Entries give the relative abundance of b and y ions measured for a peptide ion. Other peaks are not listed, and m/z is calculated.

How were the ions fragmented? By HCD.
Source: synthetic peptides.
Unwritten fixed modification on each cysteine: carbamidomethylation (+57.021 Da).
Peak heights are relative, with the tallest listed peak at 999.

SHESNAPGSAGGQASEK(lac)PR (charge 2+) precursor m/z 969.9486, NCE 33
1313.64 / 999 [y13]
626.25 / 541 [b6]
225.10 / 490 [b2]
354.14 / 420 [b3]
272.17 / 189 [y2]
175.12 / 174 [y1]
1384.68 / 150 [y14]

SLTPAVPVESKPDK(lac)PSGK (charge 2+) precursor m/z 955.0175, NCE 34
1340.71 / 999 [y12]
800.41 / 500 [y7]
670.86 / 241 [y12^2]
588.34 / 223 [y5]
388.22 / 204 [y4]
201.12 / 192 [b2]
302.17 / 125 [b3]
147.11 / 118 [y1]
1015.54 / 111 [y9]
470.26 / 81 [b5]
1607.86 / 74 [y15]
1144.58 / 67 [y10]
1243.65 / 52 [y11]
804.44 / 50 [y15^2]
720.39 / 50 [y13^2]
399.22 / 39 [b4]

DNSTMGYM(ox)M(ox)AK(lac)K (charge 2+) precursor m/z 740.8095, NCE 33
932.42 / 999 [y7]
230.08 / 767 [b2]
1063.46 / 443 [y8]
147.11 / 414 [y1]
347.23 / 401 [y2]
712.34 / 281 [y5]
875.40 / 244 [y6]
418.27 / 224 [y3]
565.30 / 185 [y4]
1164.51 / 127 [y9]
317.11 / 115 [b3]
532.23 / 92 [y8^2]
1251.54 / 71 [y10]
418.16 / 68 [b4]

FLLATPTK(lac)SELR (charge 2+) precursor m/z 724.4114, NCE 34
902.49 / 999 [y7]
261.16 / 506 [b2]
1074.58 / 476 [y9]
1003.54 / 420 [y8]
1187.66 / 326 [y10]
175.12 / 170 [y1]
374.24 / 149 [b3]
451.75 / 147 [y7^2]
288.20 / 95 [y2]
805.44 / 83 [y6]
504.28 / 47 [y4]
502.27 / 44 [y8^2]
704.39 / 38 [y5]
445.28 / 25 [b4]
1300.75 / 18 [y11]

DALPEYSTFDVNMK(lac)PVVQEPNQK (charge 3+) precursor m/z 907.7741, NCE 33
486.27 / 999 [y4]
1038.56 / 976 [y9]
147.11 / 762 [y1]
187.07 / 366 [b2]
842.44 / 310 [y7]
615.31 / 137 [y5]
372.19 / 127 [y6^2]
275.17 / 121 [y2]
743.37 / 115 [y6]
300.16 / 90 [b3]
389.21 / 84 [y3]
1238.67 / 68 [y10]
195.11 / 42 [y3^2]

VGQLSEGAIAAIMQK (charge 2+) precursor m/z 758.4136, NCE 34
285.16 / 999 [b3]
1118.59 / 616 [y11]
406.21 / 524 [y3]
902.51 / 383 [y9]
661.37 / 367 [y6]
590.33 / 294 [y5]
519.30 / 272 [y4]
1031.56 / 234 [y10]
1231.67 / 227 [y12]
147.11 / 212 [y1]
774.45 / 197 [y7]
157.10 / 177 [b2]
275.17 / 155 [y2]
398.24 / 95 [b4]
845.49 / 76 [y8]
485.27 / 48 [b5]
742.37 / 34 [b8]
1416.75 / 29 [y14]

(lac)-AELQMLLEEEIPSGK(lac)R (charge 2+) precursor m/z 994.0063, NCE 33
616.34 / 999 [y5]
1116.55 / 240 [y9]
1229.64 / 208 [y10]
987.51 / 171 [y8]
729.43 / 160 [y6]
858.47 / 122 [y7]
1342.72 / 101 [y11]
175.12 / 69 [y1]
432.26 / 31 [y3]
519.29 / 27 [y4]

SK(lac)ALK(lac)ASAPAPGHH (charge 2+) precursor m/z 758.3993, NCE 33
359.19 / 999 [b3]
447.21 / 910 [y4]
615.30 / 592 [y6]
844.41 / 515 [y9]
288.16 / 501 [b2]
1044.52 / 414 [y10]
773.37 / 347 [y8]
1228.64 / 284 [y12]
1157.61 / 229 [y11]
472.28 / 178 [b4]
686.34 / 167 [y7]
156.08 / 133 [y1]
293.14 / 81 [y2]
672.39 / 77 [b5]
518.25 / 74 [y5]
743.43 / 40 [b6]
1360.72 / 16 [b13]
522.76 / 15 [y10^2]
350.16 / 13 [y3]
830.46 / 13 [b7]

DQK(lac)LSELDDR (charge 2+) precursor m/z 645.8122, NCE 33
734.33 / 999 [y6]
847.42 / 781 [y7]
444.21 / 580 [b3]
1047.53 / 551 [y8]
175.12 / 428 [y1]
290.15 / 337 [y2]
244.09 / 220 [b2]
518.26 / 149 [y4]
647.30 / 130 [y5]
405.17 / 88 [y3]
557.29 / 33 [b4]
524.27 / 18 [y8^2]

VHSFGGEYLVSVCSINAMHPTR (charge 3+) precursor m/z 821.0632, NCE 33
175.12 / 999 [y1]
1186.55 / 736 [y10]
237.13 / 729 [b2]
373.22 / 697 [y3]
990.47 / 646 [b9]
877.38 / 569 [b8]
1372.65 / 548 [y12]
1181.56 / 521 [y21^2]
826.40 / 424 [y7]
1026.51 / 400 [y9]
939.48 / 296 [y8]
1285.61 / 289 [y11]
324.17 / 267 [b3]
714.32 / 241 [b7]
510.28 / 222 [y4]
712.36 / 202 [y6]

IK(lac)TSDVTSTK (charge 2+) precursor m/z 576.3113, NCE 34
838.42 / 999 [y8]
1038.53 / 297 [y9]
737.37 / 265 [y7]
314.21 / 238 [b2]
436.24 / 170 [y4]
335.19 / 148 [y3]
535.31 / 124 [y5]
519.77 / 96 [y9^2]
248.16 / 69 [y2]
147.11 / 67 [y1]
415.26 / 52 [b3]
650.34 / 51 [y6]
617.31 / 25 [b5]